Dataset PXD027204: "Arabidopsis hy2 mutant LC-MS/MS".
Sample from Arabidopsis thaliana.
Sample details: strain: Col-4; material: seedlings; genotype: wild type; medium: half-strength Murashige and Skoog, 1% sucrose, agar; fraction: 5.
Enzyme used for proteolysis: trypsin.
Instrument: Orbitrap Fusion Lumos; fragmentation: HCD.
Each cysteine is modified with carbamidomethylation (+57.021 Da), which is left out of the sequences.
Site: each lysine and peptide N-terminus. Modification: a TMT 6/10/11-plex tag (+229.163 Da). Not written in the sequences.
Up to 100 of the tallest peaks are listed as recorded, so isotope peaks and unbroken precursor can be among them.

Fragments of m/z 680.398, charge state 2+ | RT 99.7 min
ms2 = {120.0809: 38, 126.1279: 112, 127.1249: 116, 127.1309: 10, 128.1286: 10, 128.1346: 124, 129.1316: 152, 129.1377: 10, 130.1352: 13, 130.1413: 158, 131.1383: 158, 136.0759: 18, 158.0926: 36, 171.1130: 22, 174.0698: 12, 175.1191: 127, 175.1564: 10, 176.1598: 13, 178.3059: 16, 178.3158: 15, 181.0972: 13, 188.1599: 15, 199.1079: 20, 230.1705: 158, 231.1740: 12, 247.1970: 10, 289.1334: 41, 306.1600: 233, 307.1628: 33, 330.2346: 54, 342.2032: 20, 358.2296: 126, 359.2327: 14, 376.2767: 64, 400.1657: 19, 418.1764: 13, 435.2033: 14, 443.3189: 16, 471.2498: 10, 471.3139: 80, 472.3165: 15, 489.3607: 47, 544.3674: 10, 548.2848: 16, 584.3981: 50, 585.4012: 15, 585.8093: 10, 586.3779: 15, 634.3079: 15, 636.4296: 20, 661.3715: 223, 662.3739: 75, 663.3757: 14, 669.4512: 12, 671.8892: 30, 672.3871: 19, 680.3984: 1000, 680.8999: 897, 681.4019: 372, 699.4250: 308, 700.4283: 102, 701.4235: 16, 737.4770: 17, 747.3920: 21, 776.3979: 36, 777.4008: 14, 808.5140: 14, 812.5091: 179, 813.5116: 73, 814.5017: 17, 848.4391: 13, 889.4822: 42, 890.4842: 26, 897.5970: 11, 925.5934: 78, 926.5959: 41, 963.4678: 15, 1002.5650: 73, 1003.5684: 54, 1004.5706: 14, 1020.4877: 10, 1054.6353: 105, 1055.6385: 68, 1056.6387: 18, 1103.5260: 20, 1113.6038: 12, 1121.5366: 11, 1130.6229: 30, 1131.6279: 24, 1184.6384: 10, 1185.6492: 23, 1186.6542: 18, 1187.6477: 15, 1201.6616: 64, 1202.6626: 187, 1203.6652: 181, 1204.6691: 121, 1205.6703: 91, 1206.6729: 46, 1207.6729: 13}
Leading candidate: QLLDLIEMR
Certainty: very strong
Other contenders: none
Modified residues: only the fixed ones; Bonds covered: 8 of 8; Order not shown by the fragments: none
Ion assignments: 175.1191 y1; 306.1600 y2; 435.2033 y3; 548.2848 y4; 661.3715 y5; 776.3979 y6; 889.4822 y7; 1002.5650 y8; 358.2296 b1; 471.3139 b2; 584.3981 b3; 699.4250 b4; 812.5091 b5; 925.5934 b6; 1054.6353 b7; 158.0926 y1-NH3; 289.1334 y2-NH3; 418.1764 y3-NH3; 330.2346 a1; 443.3189 a2; 897.5970 a6; 671.8892 precursor-NH3++; 680.3984 precursor++; 342.2032 int(LLD); 230.1705 tag ion; 126.1279 tag reporter; 127.1249 tag reporter; 127.1309 tag reporter; 128.1286 tag reporter; 128.1346 tag reporter; 129.1316 tag reporter; 129.1377 tag reporter; 130.1352 tag reporter; 130.1413 tag reporter; 131.1383 tag reporter; 231.1740 tag ion 13C; 307.1628 y2 13C; 359.2327 b1 13C; 472.3165 b2 13C; 585.4012 b3 13C; 662.3739 y5 13C; 663.3757 y5 13C2; 672.3871 precursor-NH3++ 13C; 680.8999 precursor++ 13C; 681.4019 precursor++ 13C2; 700.4283 b4 13C; 777.4008 y6 13C; 813.5116 b5 13C; 890.4842 y7 13C; 926.5959 b6 13C; 1003.5684 y8 13C; 1004.5706 y8 13C2; 1055.6385 b7 13C; 1056.6387 b7 13C2
Likely co-fragmented peptide: MGESITDGTLATFLK (3+), giving 376.2767 y1; 489.3607 y2; 634.3079 b4; 636.4296 y3; 737.4770 y4; 747.3920 b5; 808.5140 y5; 848.4391 b6; 963.4678 b7; 1020.4877 b8; 1121.5366 b9